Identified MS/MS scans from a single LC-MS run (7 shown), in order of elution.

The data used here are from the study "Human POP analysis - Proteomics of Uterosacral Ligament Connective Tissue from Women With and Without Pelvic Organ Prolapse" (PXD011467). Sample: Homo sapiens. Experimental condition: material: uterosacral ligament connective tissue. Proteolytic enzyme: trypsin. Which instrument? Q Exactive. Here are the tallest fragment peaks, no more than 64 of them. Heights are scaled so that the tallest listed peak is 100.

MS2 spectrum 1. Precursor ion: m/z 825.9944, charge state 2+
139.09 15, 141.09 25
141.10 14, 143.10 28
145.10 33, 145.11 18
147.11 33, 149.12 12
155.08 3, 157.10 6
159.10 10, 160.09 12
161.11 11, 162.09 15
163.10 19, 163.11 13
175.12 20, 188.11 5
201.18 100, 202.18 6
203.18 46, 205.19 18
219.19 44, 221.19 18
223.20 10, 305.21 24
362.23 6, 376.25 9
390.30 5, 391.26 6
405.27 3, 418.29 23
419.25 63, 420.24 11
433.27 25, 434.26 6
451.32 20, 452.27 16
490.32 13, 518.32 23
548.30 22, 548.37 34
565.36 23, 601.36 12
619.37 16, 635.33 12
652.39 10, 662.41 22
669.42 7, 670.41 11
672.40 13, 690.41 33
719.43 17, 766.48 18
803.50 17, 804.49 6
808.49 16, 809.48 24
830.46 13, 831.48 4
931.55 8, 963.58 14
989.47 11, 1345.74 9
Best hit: [iTRAQ8plex]-NVTAIQGPGGK[iTRAQ8plex] as its M+1 isotope (99%)
Ions assigned:
391.26  a(1)
419.25  b(1)
451.32  y(1)
490.32  a(2)
518.32  b(2)
565.36  y(3)
601.36  b(3)-H2O
619.37  b(3)
662.41  y(4)
672.40  b(4)-H2O
690.41  b(4)
719.43  y(5)
803.50  b(5)
830.46  y(6)-NH3
931.55  b(6)

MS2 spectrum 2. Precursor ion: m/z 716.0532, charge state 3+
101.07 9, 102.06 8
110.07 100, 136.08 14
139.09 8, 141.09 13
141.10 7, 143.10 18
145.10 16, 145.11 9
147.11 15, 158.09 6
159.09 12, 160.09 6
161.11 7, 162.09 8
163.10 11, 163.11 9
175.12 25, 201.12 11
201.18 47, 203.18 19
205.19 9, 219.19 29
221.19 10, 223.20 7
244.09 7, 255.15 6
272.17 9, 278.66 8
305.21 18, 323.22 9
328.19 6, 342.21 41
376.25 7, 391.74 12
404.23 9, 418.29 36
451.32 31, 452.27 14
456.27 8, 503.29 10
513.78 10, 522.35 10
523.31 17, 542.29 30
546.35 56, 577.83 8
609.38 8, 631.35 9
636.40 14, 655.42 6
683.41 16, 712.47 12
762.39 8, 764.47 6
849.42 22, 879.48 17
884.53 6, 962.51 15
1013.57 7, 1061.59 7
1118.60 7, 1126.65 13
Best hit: [iTRAQ8plex]-LQHVEDGVLSMQVASAR as its M+2 isotope (99%)
Ions assigned:
101.07  Q immonium
102.06  E immonium
110.07  H immonium
158.09  y(1)-NH3
175.12  y(1)
201.12  int(LS)
342.21  b(3)++
391.74  b(4)++
404.23  y(4)
418.29  b(1)
456.27  b(5)++
503.29  y(5)
513.78  b(6)++
542.29  b(7)++
546.35  b(2)
631.35  y(6)
655.42  a(3)
683.41  b(3)
762.39  y(7)
764.47  b(4)-H2O
849.42  y(8)
962.51  y(9)
1061.59  y(10)
1118.60  y(11)

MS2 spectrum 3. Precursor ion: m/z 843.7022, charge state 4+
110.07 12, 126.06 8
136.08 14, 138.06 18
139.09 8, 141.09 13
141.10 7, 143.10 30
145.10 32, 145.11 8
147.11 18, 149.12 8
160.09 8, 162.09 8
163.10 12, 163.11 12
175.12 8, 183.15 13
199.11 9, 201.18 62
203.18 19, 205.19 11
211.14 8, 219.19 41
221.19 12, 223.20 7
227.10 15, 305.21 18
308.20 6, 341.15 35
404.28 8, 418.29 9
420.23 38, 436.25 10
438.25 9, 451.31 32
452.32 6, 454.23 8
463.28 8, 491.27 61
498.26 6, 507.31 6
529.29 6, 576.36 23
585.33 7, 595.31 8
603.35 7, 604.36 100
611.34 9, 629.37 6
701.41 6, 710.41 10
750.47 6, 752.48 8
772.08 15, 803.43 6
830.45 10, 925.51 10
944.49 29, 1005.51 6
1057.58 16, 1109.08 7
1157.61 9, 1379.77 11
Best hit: [iTRAQ8plex]-DAIPENLPPLTADFAEDK[iTRAQ8plex]DVC[Carbamidomethyl]K[iTRAQ8plex] as its M+1 isotope (99%)
Ions assigned:
305.21  whole tag
308.20  int(LPP)
341.15  int(PEN)
420.23  b(1)
451.31  y(1)
463.28  a(2)
491.27  b(2)
576.36  a(3)
604.36  b(3)
611.34  y(2)
629.37  y(5)++
701.41  b(4)
710.41  y(3)
772.08  y(15)+++
830.45  b(5)
944.49  b(6)
1057.58  b(7)
1109.08  y(14)++
1157.61  y(15)++

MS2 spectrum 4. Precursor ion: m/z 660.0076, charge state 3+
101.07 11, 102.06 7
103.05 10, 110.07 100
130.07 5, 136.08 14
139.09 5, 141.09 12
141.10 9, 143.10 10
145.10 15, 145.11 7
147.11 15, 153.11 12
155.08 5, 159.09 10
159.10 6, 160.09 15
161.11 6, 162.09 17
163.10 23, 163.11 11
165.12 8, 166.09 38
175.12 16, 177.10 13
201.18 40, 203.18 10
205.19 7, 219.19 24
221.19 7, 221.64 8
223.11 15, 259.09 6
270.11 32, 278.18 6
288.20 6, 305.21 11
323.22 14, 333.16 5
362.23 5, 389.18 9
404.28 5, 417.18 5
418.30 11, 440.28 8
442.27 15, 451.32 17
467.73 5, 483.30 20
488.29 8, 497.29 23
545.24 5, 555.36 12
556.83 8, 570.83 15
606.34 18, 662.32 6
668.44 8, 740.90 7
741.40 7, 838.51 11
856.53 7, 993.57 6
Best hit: [iTRAQ8plex]-HLISTHFAPGDFQGF (99%)
Precursor error: -2.1 ppm
Ions assigned:
101.07  Q immonium
110.07  H immonium
166.09  y(1)
221.64  b(1)++
223.11  y(2)
270.11  int(PGD)
278.18  b(2)++
305.21  whole tag
333.16  y(3)-H2O
417.18  int(PGDF)
442.27  b(1)
488.29  b(6)-H2O++
497.29  b(6)++
545.24  int(PGDFQ)
555.36  b(2)
570.83  b(7)++
606.34  b(8)++
668.44  b(3)
740.90  b(11)++
741.40  b(11)++ isotope
838.51  b(5)-H2O
856.53  b(5)
993.57  b(6)

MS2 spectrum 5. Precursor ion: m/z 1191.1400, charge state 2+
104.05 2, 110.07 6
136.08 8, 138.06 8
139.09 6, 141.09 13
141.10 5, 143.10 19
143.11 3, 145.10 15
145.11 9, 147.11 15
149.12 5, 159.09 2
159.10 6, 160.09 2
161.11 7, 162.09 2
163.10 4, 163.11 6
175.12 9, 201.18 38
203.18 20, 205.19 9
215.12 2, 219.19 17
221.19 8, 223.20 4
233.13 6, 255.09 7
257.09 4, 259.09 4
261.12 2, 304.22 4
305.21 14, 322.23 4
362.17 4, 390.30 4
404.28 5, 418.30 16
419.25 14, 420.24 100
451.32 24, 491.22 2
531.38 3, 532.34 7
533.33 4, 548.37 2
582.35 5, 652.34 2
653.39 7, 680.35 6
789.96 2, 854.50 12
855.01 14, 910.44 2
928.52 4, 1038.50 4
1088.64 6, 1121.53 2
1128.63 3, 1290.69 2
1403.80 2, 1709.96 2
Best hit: [iTRAQ8plex]-DPYTEQTISLFQAMK[iTRAQ8plex] as its M+1 isotope (99%)
Ions assigned:
104.05  M immonium
136.08  Y immonium
305.21  whole tag
362.17  int(PYT)
420.24  b(1)
451.32  y(1)
582.35  y(2)
653.39  y(3)
680.35  b(3)
910.44  b(5)
928.52  y(5)
1038.50  b(6)
1121.53  b(7)-H2O
1128.63  y(7)

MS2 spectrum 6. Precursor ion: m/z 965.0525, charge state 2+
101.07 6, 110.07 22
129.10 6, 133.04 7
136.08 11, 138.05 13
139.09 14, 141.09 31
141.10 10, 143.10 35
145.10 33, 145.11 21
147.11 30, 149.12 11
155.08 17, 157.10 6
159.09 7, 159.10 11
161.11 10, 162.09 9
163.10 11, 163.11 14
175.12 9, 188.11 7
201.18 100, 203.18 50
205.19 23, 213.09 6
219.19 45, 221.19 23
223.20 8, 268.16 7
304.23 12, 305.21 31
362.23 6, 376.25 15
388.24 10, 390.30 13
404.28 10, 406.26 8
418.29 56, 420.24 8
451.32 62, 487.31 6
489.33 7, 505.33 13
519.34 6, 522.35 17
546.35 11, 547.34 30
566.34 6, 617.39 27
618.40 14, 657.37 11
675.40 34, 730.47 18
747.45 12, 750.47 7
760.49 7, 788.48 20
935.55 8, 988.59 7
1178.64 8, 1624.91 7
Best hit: [iTRAQ8plex]-LEQLFQDEVAK[iTRAQ8plex] as its M+1 isotope (99%)
Ions assigned:
101.07  Q immonium
390.30  a(1)
418.29  b(1)
451.32  y(1)
505.33  y(2)-NH3
519.34  a(2)
522.35  y(2)
547.34  b(2)
675.40  b(3)
750.47  y(4)
760.49  a(4)
788.48  b(4)
935.55  b(5)
1178.64  b(7)

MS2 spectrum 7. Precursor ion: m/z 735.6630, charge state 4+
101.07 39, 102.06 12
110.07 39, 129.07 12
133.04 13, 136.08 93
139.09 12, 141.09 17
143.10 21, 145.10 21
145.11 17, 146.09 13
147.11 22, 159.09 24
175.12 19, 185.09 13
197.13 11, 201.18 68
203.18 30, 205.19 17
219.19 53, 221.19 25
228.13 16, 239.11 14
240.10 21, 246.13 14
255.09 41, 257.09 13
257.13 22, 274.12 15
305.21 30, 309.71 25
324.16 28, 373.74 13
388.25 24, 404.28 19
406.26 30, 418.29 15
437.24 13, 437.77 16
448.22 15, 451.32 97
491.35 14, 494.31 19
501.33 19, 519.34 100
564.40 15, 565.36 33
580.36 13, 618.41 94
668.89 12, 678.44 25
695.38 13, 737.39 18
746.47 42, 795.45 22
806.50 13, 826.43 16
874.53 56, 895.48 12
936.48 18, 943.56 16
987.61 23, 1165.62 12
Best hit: [iTRAQ8plex]-TLVQQLYTTLC[Carbamidomethyl]IEQHQLNK[iTRAQ8plex] as its M+1 isotope (99%)
Ions assigned:
101.07  Q immonium
102.06  E immonium
110.07  H immonium
133.04  C(cam) immonium
136.08  Y immonium
228.13  int(VQ)
246.13  int(LC[Carbamidomethyl]-CO)
257.13  int(QQ)
274.12  int(LC[Carbamidomethyl])
305.21  whole tag
406.26  b(1)
451.32  y(1)
491.35  a(2)
501.33  b(2)-H2O
519.34  b(2)
565.36  y(2)
618.41  b(3)
678.44  y(3)
737.39  y(9)++
746.47  b(4)
806.50  y(4)
874.53  b(5)
943.56  y(5)
987.61  b(6)